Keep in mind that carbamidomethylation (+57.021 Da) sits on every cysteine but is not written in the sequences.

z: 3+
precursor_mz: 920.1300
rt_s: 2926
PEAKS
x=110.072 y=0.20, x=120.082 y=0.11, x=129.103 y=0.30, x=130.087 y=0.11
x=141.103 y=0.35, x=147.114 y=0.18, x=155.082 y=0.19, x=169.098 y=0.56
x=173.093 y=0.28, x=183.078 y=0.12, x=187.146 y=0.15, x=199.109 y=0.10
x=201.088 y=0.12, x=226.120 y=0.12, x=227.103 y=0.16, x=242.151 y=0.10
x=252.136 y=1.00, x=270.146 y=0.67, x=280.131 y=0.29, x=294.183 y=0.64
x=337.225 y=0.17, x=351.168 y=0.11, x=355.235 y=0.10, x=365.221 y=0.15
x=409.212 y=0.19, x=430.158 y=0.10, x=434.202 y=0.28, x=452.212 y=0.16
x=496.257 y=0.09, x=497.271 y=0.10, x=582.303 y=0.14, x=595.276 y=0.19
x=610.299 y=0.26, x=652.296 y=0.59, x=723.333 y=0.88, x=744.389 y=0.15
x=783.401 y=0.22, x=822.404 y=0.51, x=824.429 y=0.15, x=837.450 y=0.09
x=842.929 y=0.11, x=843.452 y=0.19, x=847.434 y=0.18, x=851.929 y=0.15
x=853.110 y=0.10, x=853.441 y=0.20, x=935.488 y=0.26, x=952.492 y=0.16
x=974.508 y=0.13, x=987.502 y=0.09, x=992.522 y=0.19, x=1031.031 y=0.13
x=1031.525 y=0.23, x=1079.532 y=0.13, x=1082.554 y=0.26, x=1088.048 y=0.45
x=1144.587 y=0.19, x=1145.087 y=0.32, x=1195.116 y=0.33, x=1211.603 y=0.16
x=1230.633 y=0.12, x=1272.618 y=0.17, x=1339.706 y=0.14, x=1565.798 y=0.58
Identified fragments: 147.11 y1 +K | 294.18 y2 +F | 409.21 y3 +D | 595.28 y5 +GE | 652.30 y6 +G | 723.33 y7 +A | 822.40 y8 +V | 935.49 y9 +L | 1082.55 y10 +F | 1211.60 y11 +E | 1339.71 y12 +K | 1565.80 y14 +PE | 783.40 y14 2+ | 851.93 y15 2+ +H | 987.50 y18 2+ +ASL | 1031.03 y19 2+ +S | 1088.05 y20 2+ +N | 1144.59 y21 2+ +I | 1195.12 y22 2+ +T | 1230.63 y23 2+ +A | 853.11 y24 3+ +P | 201.09 b2 +EA | 129.10 y1-H2O | 130.09 y1-NH3 | 842.93 y15-H2O 2+ | 1079.53 y20-NH3 2+ | 183.08 b2-H2O | 280.13 b3-H2O | 351.17 b4-H2O | 452.21 b5-H2O | 1272.62 b13-NH3 | 173.09 a2 | 270.15 a3 | 141.10 internal AP-CO | 169.10 internal AP | 199.11 internal PE-CO | 227.10 internal PE | 110.07 H immonium | 120.08 F immonium | 853.44 y24 3+ isotope | 1031.53 y19 2+ isotope | 1145.09 y21 2+ isotope
Ranking:
1. EAPATINSASLHPEKEFLVAGGEDFK with an M+1 precursor	strong
Modified residues: none | Bond coverage: 20 of 25 | Protein match: Serine-threonine kinase receptor-associated protein (STRAP, Q9Y3F4) | Location: 221-246 | Residues whose order the peaks leave open: E1-A2, A9-L11, P13-E14, G22-E23

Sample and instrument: Species sampled: Homo sapiens. Fragmentation | HCD.